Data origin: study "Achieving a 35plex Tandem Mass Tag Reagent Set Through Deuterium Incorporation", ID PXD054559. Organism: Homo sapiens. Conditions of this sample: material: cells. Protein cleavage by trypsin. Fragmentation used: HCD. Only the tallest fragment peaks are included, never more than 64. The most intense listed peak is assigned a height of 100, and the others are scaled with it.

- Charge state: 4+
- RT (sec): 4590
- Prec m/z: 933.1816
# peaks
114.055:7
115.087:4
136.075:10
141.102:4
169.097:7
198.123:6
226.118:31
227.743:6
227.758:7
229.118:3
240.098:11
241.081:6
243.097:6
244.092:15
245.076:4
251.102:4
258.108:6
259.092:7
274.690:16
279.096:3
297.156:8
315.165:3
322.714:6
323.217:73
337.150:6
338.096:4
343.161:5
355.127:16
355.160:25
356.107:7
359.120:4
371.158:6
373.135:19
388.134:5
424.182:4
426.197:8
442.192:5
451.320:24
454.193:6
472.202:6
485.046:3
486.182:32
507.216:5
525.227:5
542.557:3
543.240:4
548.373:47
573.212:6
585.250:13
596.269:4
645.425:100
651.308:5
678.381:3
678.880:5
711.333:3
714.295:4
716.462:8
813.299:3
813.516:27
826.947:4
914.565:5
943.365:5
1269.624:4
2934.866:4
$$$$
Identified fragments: 451.32 = y1+ +K[TMTpro], 548.37 = y2+ +P, 274.69 = y2++, 645.43 = y3+ +P, 323.22 = y3++, 716.46 = y4+ +A, 813.52 = y5+ +P, 914.57 = y6+ +T, 678.38 = y10++, 114.06 = b1+ +[Acetyl]-A, 243.10 = b2+ +E, 371.16 = b3+ +Q, 486.18 = b4+ +D, 585.25 = b5+ +V, 714.30 = b6+ +E, 943.37 = b8+ +ND, 343.16 = a3+, 141.10 = internal-AP-CO, 169.10 = internal-AP, 198.12 = internal-PQ-CO, 226.12 = internal-PQ, 229.12 = internal-VE, 240.10 = internal-EQ-H2O, 241.08 = internal-EE-H2O, 244.09 = internal-QD, 245.08 = internal-DE, 251.10 = internal-DY-CO, 258.11 = internal-EQ, 259.09 = internal-EE, 279.10 = internal-DY, 297.16 = internal-PQA, 337.15 = internal-EPQ-H2O, 355.13 = internal-EQD-H2O, 355.16 = internal-EPQ, 359.12 = internal-END, 373.14 = internal-EQD, 388.13 = internal-EEE, 426.20 = internal-EPQA, 442.19 = internal-PQES, 472.20 = internal-EQDV, 543.24 = internal-PQEST, 651.31 = internal-PQAPQE, 136.08 = Y immonium, 678.88 = y10++ isotope
Candidate sequences:
#1 [Acetyl]-AEQDVENDLLDYDEEEEPQAPQESTPAPPK[TMTpro], 0.90
Calculated monoisotopic mass: 3728.7026 Da
Intensity explained: 87%
Bonds covered: 14 of 29
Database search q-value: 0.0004
Source protein: ATP-dependent RNA helicase DDX39A (DDX39A, O00148)
Position in protein: 2-31
Taxon: Homo sapiens
Precursor neutral mass: 3728.697 Da
Stretches of unproven order: N7-D8, L9-A20, P21-S24